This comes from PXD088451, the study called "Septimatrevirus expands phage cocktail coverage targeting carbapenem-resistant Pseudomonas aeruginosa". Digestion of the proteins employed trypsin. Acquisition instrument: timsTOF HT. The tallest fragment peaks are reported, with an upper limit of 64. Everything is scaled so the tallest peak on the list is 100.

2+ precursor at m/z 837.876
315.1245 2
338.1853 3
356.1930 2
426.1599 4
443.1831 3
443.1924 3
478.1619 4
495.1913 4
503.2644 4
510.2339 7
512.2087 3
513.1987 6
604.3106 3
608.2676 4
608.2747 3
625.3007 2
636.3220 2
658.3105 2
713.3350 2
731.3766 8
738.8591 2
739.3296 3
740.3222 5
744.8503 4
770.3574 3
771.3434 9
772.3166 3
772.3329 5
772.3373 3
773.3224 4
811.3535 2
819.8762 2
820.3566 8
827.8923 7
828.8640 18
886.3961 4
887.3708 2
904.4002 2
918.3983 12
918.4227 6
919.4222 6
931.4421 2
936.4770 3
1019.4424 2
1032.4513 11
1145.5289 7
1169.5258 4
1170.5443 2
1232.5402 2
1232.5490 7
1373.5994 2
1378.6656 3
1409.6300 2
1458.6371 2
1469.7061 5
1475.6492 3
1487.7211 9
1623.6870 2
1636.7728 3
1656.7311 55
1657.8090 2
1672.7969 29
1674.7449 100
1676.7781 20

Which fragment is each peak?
[(1674.7449, "prec"), (828.8640, "prec-H2O++"), (918.3983, "y7"), (1032.4513, "y8"), (771.3434, "y6"), (1145.5289, "y9"), (1232.5490, "y10"), (513.1987, "b5-NH3"), (740.3222, "b7-NH3"), (426.1599, "b4-NH3"), (886.3961, "b8-H2O"), (512.2087, "b5-H2O"), (1475.6492, "y12"), (443.1924, "b4"), (739.3296, "b7-H2O"), (338.1853, "y2"), (608.2747, "y10-NH3++"), (1019.4424, "b9"), (625.3007, "b6-H2O"), (904.4002, "b8"), (315.1245, "b3"), (1458.6371, "y12-NH3")]

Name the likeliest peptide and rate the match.
QADQSLNFDFNGYR (prob. 99%)

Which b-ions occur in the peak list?
b3, b4, b8 and b9.

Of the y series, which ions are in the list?
y2, y6, y7, y8, y9, y10 and y12.

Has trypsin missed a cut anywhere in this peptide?
Zero.